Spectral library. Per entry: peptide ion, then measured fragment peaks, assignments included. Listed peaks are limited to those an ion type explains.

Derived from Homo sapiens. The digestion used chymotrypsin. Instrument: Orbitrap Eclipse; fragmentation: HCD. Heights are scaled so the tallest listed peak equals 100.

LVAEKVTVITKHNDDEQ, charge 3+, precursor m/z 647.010
(130.049,35) y1-NH3;
(147.076,43) y1;
(185.165,100) a2;
(213.160,39) b2;
(258.108,14) y2-H2O;
(640.404,12) b6;
(741.458,15) b7;
(763.895,13) y13(2+);
(832.448,19) b15(2+);
(855.421,18) y15-NH3(2+);
(863.932,51) y15(2+);
(896.970,20) b16(2+);
(897.474,36) b16(2+)+i;
(913.467,16) y16(2+);
(986.415,29) y8;
(1099.499,17) y9;
(1299.609,13) y11;
(1300.620,14) y11+i
Probability: 99%

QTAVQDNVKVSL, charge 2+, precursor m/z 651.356
(201.123,42) y2-H2O;
(212.102,34) b2-H2O;
(219.134,95) y2;
(230.113,70) b2;
(283.140,34) b3-H2O;
(300.191,36) y3-H2O;
(301.151,39) b3;
(382.208,36) b4-H2O;
(383.195,50) b4-NH3;
(446.298,90) y4;
(457.204,36) int(VQDN);
(533.291,83) b10-H2O(2+);
(642.351,88) precursor-H2O(2+);
(739.336,63) b7-H2O;
(740.318,34) b7-NH3;
(774.437,59) y7;
(838.408,89) b8-H2O;
(839.392,100) b8-NH3;
(885.463,52) y8-NH3;
(902.491,93) y8;
(1001.556,55) y9;
(1072.592,71) y10
Probability: 99%

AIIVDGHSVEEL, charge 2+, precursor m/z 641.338
(132.102,17) y1;
(157.134,100) a2;
(185.129,36) b2;
(185.165,15) int(IV-CO);
(213.160,7) int(IV);
(231.098,5) int(EE-CO);
(241.082,4) int(EE-H2O);
(243.135,41) y2-H2O;
(259.094,4) int(EE);
(261.146,5) y2;
(298.214,24) b3;
(381.191,7) int(GHSV);
(397.150,7) int(DGHS);
(409.186,5) int(VDGH);
(713.354,4) y6;
(752.365,4) y7-H2O;
(770.375,9) y7;
(793.428,10) b8;
(867.399,8) y8-H2O;
(874.486,11) b9-H2O;
(885.404,30) y8;
(892.500,8) b9;
(966.463,39) y9-H2O;
(984.474,41) y9;
(1021.540,28) b10;
(1079.547,9) y10-H2O;
(1097.558,40) y10;
(1150.584,18) b11
Probability: 99%